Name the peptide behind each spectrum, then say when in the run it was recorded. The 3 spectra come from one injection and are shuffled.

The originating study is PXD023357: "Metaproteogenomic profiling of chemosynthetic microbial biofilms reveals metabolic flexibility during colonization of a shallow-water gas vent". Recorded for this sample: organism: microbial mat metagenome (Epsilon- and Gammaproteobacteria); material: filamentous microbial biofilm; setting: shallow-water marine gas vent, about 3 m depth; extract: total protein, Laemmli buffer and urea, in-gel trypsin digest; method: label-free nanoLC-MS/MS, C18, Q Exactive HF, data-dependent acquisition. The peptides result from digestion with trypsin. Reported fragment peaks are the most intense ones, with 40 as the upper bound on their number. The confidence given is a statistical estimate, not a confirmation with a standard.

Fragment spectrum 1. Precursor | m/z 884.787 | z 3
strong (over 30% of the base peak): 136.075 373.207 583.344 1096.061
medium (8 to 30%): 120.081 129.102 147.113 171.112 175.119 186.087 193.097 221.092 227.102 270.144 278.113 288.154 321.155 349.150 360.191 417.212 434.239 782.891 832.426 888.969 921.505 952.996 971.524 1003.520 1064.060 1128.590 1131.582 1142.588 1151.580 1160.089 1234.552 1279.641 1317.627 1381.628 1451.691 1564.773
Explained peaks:
129.102 y1-H2O
136.075 imm Y
147.113 y1
171.112 b2
186.087 internal GQ
193.097 internal GY-CO
221.092 internal GY
227.102 internal PQ(+0.98)
278.113 internal GYG
349.150 internal GYGA
373.207 y3
583.344 y5
782.891 y14(2+)
832.426 y15(2+)
888.969 y16(2+)
952.996 y18(2+)
971.524 y19-CH4SO(2+)
1003.520 y19(2+)
1064.060 y21-CH4SO(2+)
1096.061 y21(2+)
1131.582 y22(2+)
1142.588 y10
1151.580 y23-NH3(2+)
1160.089 y23(2+)
1279.641 y11
1451.691 y13
1564.773 y14
Potential peptides:
- LGYGAGQTGALVIGDHGQNM(+15.99)IPLPQ(+0.98)K (0.98)
Elution time: 124.7 minutes

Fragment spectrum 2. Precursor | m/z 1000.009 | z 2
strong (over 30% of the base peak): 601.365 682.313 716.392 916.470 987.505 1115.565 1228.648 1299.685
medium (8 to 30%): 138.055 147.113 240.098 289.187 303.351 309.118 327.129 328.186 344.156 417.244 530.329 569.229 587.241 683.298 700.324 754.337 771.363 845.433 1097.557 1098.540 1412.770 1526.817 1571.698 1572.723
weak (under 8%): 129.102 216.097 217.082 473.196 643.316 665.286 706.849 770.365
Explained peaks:
129.102 y1-H2O
147.113 y1
216.097 internal SQ
217.082 b2
289.187 y3
327.129 b3-H2O
344.156 internal SQQ
417.244 y4
473.196 b4
530.329 y5
569.229 b5-H2O
587.241 b5
601.365 y6
682.313 b6-H2O
683.298 b6-NH3
700.324 b6
716.392 y7
754.337 b7-NH3
771.363 b7
845.433 y8
916.470 y9
987.505 y10
1097.557 y11-H2O
1098.540 y11-NH3
1115.565 y11
1228.648 y12
1299.685 y13
1412.770 y14
1526.817 y15
Potential peptides:
- ESQQNIAIQAAEN(+0.98)AIQAAK (0.99)
Elution time: 93.6 minutes

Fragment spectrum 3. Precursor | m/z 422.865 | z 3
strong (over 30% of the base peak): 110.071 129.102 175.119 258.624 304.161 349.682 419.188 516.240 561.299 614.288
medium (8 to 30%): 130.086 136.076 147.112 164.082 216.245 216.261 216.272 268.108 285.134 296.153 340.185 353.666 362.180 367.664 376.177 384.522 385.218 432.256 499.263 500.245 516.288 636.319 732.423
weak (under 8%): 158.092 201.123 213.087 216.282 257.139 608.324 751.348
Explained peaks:
110.071 imm H
158.092 y1-NH3
175.119 y1
201.123 a2
213.087 internal PD
258.624 y4(2+)
304.161 y2
367.664 b6-NH3(2+)
376.177 b6(2+)
384.522 y9(3+)
385.218 b3
419.188 y3
499.263 internal LRDN
500.245 b4
516.240 y4
614.288 b5
751.348 b6
Potential peptides:
- N(+0.98)LRDNHPDER (0.90)
- NLRDN(+0.98)HPDER (0.05)
Same sequence; the site is what is uncertain.
Elution time: 31.0 minutes